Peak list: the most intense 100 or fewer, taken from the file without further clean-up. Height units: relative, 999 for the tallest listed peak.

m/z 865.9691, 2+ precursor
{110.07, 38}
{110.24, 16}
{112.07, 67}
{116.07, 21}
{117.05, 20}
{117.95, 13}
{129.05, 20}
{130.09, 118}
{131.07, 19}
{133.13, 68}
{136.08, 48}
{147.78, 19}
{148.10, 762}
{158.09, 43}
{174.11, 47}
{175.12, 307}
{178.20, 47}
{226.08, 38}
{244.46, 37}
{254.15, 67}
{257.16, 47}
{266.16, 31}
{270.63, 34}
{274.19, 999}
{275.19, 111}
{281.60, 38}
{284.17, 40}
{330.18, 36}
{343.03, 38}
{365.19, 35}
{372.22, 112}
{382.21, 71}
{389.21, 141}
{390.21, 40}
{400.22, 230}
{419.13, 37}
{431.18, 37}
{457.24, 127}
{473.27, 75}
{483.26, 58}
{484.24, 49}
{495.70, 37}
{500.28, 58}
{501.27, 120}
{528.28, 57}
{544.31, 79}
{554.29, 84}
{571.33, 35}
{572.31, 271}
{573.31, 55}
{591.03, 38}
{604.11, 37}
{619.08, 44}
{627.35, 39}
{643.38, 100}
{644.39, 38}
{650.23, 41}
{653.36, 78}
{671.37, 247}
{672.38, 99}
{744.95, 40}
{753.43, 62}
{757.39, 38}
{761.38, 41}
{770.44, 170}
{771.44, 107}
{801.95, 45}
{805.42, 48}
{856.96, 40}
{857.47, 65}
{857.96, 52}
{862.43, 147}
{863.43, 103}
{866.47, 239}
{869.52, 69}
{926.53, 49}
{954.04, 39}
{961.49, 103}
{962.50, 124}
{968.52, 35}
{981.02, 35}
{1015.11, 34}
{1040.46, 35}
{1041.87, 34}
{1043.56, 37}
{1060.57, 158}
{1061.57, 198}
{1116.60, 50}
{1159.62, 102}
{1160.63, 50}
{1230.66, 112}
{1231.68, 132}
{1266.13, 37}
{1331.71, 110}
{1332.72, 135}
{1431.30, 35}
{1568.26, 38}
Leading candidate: ENK[Dimethyl]TAVVVGTVTDDVR
P(correct): 90%
Modified residues: dimethylation on K3
Chemical formula: C73H127N21O27
Calculated monoisotopic mass: 1729.9210 Da
Explained intensity: 62%
Backbone bonds with an ion: 10 of 15
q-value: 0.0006
Neutral mass: 1729.924 Da
Assignments:
175.12	y1
274.19	y2
389.21	y3
805.42	y7
862.43	y8
961.49	y9
1060.57	y10
1159.62	y11
1230.66	y12
1331.71	y13
400.22	b3
501.27	b4
572.31	b5
671.37	b6
770.44	b7
869.52	b8
926.53	b9
158.09	y1-NH3
257.16	y2-NH3
226.08	b2-H2O
382.21	b3-H2O
483.26	b4-H2O
484.24	b4-NH3
554.29	b5-H2O
653.36	b6-H2O
372.22	a3
473.27	a4
544.31	a5
643.38	a6
856.96	precursor-H2O++
857.47	precursor-NH3++
275.19	y2 iso1
573.31	b5 iso1
644.39	a6 iso1
672.38	b6 iso1
771.44	b7 iso1
857.96	precursor-NH3++ iso1
863.43	y8 iso1
962.50	y9 iso1
1061.57	y10 iso1
1160.63	y11 iso1
1332.72	y13 iso1

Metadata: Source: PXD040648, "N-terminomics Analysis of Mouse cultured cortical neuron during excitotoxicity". The sample was sourced from Mus musculus. Digest: trypsin. Spectra were recorded on LTQ Orbitrap using HCD fragmentation.